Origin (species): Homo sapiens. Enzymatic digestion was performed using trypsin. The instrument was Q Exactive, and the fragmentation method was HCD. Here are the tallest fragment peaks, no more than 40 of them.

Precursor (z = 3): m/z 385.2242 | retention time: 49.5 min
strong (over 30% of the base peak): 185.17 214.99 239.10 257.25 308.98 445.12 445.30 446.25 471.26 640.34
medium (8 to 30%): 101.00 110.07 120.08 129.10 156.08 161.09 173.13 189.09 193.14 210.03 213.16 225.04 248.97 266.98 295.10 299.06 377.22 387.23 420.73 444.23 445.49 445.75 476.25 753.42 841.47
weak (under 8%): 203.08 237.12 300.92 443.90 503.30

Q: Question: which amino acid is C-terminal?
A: Histidine (H)

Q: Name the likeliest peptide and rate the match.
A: VLTSLGDAIKH
P(correct): 99%
Runners-up: none found

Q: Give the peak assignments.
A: imm. H = 110.07, y1 = 156.08, a2 = 185.17, b2 = 213.16, y7++ = 377.22, y8++ = 420.73, y9++ = 471.26, y6 = 640.34, y7 = 753.42